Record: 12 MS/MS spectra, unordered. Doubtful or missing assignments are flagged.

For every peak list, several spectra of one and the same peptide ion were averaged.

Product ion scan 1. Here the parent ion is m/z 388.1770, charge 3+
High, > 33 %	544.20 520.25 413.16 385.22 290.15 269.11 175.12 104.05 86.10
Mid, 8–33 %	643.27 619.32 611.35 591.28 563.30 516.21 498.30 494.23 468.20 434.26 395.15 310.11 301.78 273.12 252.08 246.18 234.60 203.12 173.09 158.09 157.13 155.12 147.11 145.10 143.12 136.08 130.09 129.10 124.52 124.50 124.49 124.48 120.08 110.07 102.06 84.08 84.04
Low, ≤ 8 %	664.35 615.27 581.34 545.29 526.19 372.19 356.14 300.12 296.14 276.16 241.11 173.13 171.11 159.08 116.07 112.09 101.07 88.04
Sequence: MHSGMVMVDR (99%)
Calculated monoisotopic mass: 1161.5093 Da | Cleavages seen: 7 of 9 | Protein's organism: Escherichia coli | Stretches of unproven order: M1-H2, M7-V8
Annotation:
ion	m/z
immonium D	88.04
immonium M	104.05
immonium H	110.07
immonium R-NH3	112.09
y1-NH3	158.09
y1	175.12
a2	241.11
b2	269.11
y2-NH3	273.12
y2	290.15
b3	356.14
y3-NH3	372.19
b4-H2O	395.15
b4	413.16
a5	516.21
y4	520.25
b5-H2O	526.19
b5	544.20
a6	615.27
y5	619.32
b6	643.27

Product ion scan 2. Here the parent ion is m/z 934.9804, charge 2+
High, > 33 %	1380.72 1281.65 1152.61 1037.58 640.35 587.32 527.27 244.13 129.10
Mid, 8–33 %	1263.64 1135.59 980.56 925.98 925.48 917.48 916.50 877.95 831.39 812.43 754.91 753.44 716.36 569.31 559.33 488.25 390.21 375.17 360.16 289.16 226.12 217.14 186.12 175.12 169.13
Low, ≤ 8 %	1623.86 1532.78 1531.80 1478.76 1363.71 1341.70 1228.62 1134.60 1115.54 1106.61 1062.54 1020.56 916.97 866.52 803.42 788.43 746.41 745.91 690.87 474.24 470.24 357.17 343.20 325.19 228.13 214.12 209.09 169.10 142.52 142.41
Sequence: LMDKVEN[Deamidated]GN[Deamidated]IILHTNR (99%)
Calculated monoisotopic mass: 1867.9462 Da | Cleavages seen: 12 of 15 | Protein's organism: Escherichia coli | Stretches of unproven order: L1-D3, G8-N9
Annotation:
ion	m/z
y1	175.12
a2	217.14
y2	289.16
int. DKV	343.20
b3	360.16
int. MDK	375.17
y3	390.21
b4-H2O	470.24
int. MDKV	474.24
b4	488.25
y4	527.27
a5	559.33
b5-H2O	569.31
b5	587.32
y5	640.35
b6	716.36
y6	753.44
b7	831.39
y7	866.52
precursor-H2O 2+	925.98
y9-H2O	1020.56
y10-H2O	1135.59

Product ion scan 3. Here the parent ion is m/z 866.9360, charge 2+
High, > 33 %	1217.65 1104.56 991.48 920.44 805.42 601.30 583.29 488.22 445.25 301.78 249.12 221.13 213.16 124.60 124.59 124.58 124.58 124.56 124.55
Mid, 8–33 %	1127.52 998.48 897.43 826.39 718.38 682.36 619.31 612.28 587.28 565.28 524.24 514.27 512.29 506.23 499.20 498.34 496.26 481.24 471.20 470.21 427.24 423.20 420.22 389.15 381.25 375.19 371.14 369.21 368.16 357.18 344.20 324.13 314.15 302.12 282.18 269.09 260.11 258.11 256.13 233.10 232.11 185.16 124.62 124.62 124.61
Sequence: MGNGGVLLADSGAAVSGTR (90%)
Calculated monoisotopic mass: 1731.8574 Da | Cleavages seen: 7 of 18 | Protein's organism: Escherichia coli | Stretches of unproven order: M1-V6, G12-V15, S16-R19
Annotation:
ion	m/z
y4	420.22
b6-NH3	499.20
b7-NH3	612.28
y8	718.38
y9	805.42
y10	920.44
y11	991.48
y12	1104.56
y13	1217.65

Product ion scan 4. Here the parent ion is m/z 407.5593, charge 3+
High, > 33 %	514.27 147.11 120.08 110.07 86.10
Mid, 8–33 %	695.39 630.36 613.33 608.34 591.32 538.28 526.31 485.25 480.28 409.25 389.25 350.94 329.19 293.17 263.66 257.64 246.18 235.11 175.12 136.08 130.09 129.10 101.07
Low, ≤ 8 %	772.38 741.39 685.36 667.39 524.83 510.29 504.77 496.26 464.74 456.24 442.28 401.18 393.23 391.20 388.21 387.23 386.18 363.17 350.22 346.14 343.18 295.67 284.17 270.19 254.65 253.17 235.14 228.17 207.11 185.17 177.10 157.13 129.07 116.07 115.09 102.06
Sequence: LREDVQAYVK (99%)
Calculated monoisotopic mass: 1219.6561 Da | Cleavages seen: 7 of 9 | Protein's organism: Escherichia coli | Stretches of unproven order: L1-R2, E3-D4
Annotation:
ion	m/z
immonium L/I	86.10
immonium Q	101.07
immonium E	102.06
y1-H2O	129.10
y1-NH3	130.09
immonium Y	136.08
y1	147.11
int. AY-CO	207.11
y2-H2O	228.17
int. AY	235.11
y2	246.18
b2-NH3	253.17
b4 2+	257.64
b2	270.19
int. QAY	363.17
int. RED	401.18
y3	409.25
y4	480.28
b4-H2O	496.26
b4	514.27
y5-NH3	591.32
y5	608.34
b5	613.33
b6	741.39

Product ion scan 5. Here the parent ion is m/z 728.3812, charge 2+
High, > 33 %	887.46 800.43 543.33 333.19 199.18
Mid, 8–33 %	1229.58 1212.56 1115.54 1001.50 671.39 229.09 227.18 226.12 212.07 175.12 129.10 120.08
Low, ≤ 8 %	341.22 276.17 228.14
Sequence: LLNNNSEQPIGTR (99%)
Calculated monoisotopic mass: 1454.7478 Da | Cleavages seen: 10 of 12 | Protein's organism: Escherichia coli | Stretches of unproven order: P9-I10
Annotation:
ion	m/z
y1	175.12
a2	199.18
int. QP	226.12
b2	227.18
int. LN	228.14
int. NN	229.09
y2	276.17
y3	333.19
b3	341.22
y5	543.33
y6	671.39
y7	800.43
y8	887.46
y9	1001.50
y10	1115.54
y11-NH3	1212.56
y11	1229.58

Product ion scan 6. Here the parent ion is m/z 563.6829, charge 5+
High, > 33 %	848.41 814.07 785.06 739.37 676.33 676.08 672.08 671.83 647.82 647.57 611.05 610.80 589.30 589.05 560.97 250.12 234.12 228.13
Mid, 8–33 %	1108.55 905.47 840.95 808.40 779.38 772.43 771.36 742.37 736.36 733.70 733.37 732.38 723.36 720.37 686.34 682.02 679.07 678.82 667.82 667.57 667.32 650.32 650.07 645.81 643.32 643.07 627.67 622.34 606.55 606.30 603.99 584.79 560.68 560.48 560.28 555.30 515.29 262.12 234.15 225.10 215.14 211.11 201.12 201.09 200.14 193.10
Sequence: LNFSHGDYAEHGQRIQNLRNVMSK (90%)
Calculated monoisotopic mass: 2813.3780 Da | Cleavages seen: 11 of 23 | Protein's organism: Escherichia coli | Stretches of unproven order: L1-N2, G12-M22, S23-K24
Annotation:
ion	m/z
a2	200.14
b2-NH3	211.11
b2	228.13
y2	234.15
y13 3+	515.29
precursor-NH3 5+	560.28
precursor-NH3 5+ iso1	560.48
precursor-NH3 5+ iso2	560.68
y14 3+	560.97
y15 3+	603.99
y16 3+	627.67
y17 3+	682.02
y18 3+	720.37
y19 3+	739.37
y13 2+	772.43
y20 3+	785.06
y21 3+	814.07
y14 2+	840.95
y15 2+	905.47
y19 2+	1108.55

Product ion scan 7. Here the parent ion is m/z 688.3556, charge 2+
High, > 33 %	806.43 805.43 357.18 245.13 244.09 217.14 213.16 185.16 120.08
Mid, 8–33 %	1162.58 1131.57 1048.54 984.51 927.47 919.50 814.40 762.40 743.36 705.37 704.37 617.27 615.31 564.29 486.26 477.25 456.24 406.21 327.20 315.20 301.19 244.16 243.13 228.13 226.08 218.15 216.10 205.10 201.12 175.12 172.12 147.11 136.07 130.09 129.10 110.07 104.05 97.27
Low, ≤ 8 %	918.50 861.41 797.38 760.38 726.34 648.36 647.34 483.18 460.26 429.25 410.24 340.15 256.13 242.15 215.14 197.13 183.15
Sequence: MLFGLAQQGN[Deamidated]APK (80%); else MLFGLAQQ[Deamidated]GNAPK (15%)
Protein's organism: Escherichia coli
Annotation (first sequence):
ion	m/z
immonium M	104.05
immonium F	120.08
y1-H2O	129.10
y1-NH3	130.09
y1	147.11
a2	217.14
int. GLA	242.15
int. GN[Deamidated]A	244.09
y2	244.16
b2	245.13
y3	315.20
y6	615.31
y7-NH3	726.34
y7	743.36
y8-NH3	797.38
y8	814.40
y9	927.47
y10	984.51
y11	1131.57

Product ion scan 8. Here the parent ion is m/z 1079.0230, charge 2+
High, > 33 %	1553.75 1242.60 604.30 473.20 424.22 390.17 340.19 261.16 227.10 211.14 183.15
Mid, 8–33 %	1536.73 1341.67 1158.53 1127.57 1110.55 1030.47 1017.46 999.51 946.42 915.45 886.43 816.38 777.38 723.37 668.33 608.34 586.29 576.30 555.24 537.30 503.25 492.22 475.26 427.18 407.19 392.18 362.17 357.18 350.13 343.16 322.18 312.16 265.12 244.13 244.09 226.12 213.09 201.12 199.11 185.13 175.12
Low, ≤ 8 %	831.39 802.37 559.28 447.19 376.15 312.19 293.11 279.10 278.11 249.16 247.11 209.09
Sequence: LPEYTPDVN[Deamidated]QLYDALYNK (99%)
Calculated monoisotopic mass: 2156.0314 Da | Cleavages seen: 14 of 17 | Protein's organism: Escherichia coli | Stretches of unproven order: L1-P2, P6-D7, N17-K18
Annotation:
ion	m/z
a2	183.15
int. AL	185.13
int. TP	199.11
int. PE-H2O	209.09
b2	211.14
int. PD	213.09
int. PE	227.10
int. N[Deamidated]Q	244.09
y2-NH3	244.13
int. YT-H2O	247.11
y2	261.16
int. YT	265.12
int. YN	278.11
int. YD	279.10
int. EY	293.11
int. PDV	312.16
a3	312.19
b3-H2O	322.18
b3	340.19
int. VN[Deamidated]Q	343.16
int. YDA	350.13
int. N[Deamidated]QL	357.18
int. YTP	362.17
int. PEY	390.17
int. LYD	392.18
y3-NH3	407.19
y3	424.22
int. PDVN[Deamidated]	427.18
a4	475.26
b4	503.25
y4	537.30
int. PDVN[Deamidated]Q	555.24
a5	576.30
b5-H2O	586.29
b5	604.30
y5	608.34
int. PDVN[Deamidated]QL	668.33
y6	723.37
y13 2+	777.38
b7	816.38
y7	886.43
b8	915.45
y8	999.51
b9	1030.47
y9-NH3	1110.55
y9	1127.57
b10	1158.53
y10	1242.60
y11	1341.67
y13-NH3	1536.73
y13	1553.75

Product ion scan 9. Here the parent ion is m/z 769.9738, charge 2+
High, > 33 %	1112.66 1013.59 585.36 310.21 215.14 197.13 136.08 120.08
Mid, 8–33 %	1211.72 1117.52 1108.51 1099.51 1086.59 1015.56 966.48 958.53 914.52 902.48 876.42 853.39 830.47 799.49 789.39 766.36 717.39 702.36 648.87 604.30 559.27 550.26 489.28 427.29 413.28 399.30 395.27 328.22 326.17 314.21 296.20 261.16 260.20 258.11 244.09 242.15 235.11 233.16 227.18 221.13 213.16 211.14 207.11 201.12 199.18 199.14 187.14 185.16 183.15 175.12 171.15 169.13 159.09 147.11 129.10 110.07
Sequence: LTIVVVDTIPVELK (99%)
Calculated monoisotopic mass: 1537.9331 Da | Cleavages seen: 9 of 13 | Protein's organism: Escherichia coli | Stretches of unproven order: L1-T2, T8-I9, P10-E12
Annotation:
ion	m/z
y1-H2O	129.10
y1	147.11
a2	187.14
b2-H2O	197.13
b2	215.14
y2	260.20
int. TIV-H2O	296.20
b3-H2O	310.21
int. TIV	314.21
int. PVE	326.17
b3	328.22
a4	399.30
int. TIVV	413.28
b4	427.29
y5	585.36
y7	799.49
y8	914.52
y9	1013.59
y10	1112.66
y11	1211.72

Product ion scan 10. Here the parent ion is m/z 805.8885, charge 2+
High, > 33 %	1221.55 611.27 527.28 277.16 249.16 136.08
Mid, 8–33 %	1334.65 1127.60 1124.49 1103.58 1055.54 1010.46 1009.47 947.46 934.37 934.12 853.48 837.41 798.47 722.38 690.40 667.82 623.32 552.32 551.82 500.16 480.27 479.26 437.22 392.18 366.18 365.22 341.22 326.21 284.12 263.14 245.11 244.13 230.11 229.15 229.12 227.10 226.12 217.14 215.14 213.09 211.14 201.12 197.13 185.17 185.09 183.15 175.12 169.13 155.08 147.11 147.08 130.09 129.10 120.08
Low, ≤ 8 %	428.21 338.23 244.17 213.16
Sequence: LYLPDGDDVSVFDR (99%)
Calculated monoisotopic mass: 1609.7624 Da | Cleavages seen: 9 of 13 | Protein's organism: Escherichia coli | Stretches of unproven order: L1-Y2, G6-D7, S10-V11, F12-D13
Annotation:
ion	m/z
immonium F	120.08
immonium Y	136.08
y1	175.12
int. LP-CO	183.15
int. PD-CO	185.09
int. LP	211.14
int. PD	213.09
a2	249.16
b2	277.16
y3	437.22
int. PDGDD	500.16
y11 2+	611.27
y5	623.32
y12 2+	667.82
y6	722.38
y7	837.41
y9	1009.47
y9 iso1	1010.46
y10	1124.49
y11	1221.55
y12	1334.65

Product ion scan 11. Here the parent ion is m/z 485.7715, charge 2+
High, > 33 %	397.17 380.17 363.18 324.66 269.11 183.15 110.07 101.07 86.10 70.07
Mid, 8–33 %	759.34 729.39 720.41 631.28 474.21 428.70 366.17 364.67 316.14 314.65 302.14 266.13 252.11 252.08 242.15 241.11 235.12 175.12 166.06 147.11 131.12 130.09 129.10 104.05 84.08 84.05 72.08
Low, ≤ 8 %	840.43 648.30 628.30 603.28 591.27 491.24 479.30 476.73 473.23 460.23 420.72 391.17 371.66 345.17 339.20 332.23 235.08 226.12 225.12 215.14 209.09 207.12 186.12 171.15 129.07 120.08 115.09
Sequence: LQSYFGKK (90%)
Calculated monoisotopic mass: 969.5284 Da | Cleavages seen: 4 of 7 | Stretches of unproven order: L1-Q2, S3-Y4, G6-K7
Annotation:
ion	m/z
immonium Q-NH3	84.05
immonium K-NH3	84.08
immonium L/I	86.10
immonium Q	101.07
immonium F	120.08
y1-H2O	129.10
y1-NH3	130.09
y1	147.11
b2-NH3	225.12
b2	242.15
y3	332.23
y7-NH3 2+	420.72
y4	479.30
y6	729.39
y7-NH3	840.43

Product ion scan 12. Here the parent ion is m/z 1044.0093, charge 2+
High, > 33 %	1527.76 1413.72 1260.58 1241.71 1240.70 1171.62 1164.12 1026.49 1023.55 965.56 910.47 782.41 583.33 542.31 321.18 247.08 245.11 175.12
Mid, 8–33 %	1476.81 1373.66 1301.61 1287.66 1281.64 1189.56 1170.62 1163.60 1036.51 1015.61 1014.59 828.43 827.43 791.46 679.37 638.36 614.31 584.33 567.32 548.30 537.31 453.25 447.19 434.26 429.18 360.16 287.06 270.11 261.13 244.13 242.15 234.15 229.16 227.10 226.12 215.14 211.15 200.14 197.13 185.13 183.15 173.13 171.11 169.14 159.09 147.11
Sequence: MDISLNN[Deamidated]QFLQSFNLSSK (90%); else MDISLN[Deamidated]NQFLQSFNLSSK (10%)
Calculated monoisotopic mass: 2086.0041 Da | Cleavages seen: 14 of 17 | Protein's organism: Escherichia coli | Stretches of unproven order: M1-D2, N7-Q8, S12-F13
Annotation (first sequence):
ion	m/z
y1	147.11
y2	234.15
b2	247.08
y3	321.18
b3	360.16
b4-H2O	429.18
y4	434.26
b4	447.19
y5	548.30
y7	782.41
y8	910.47
y9	1023.55
y10	1170.62
y11-NH3	1281.64
y12	1413.72
y13	1527.76

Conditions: Biological source: Escherichia coli. Fragmentation used: HCD.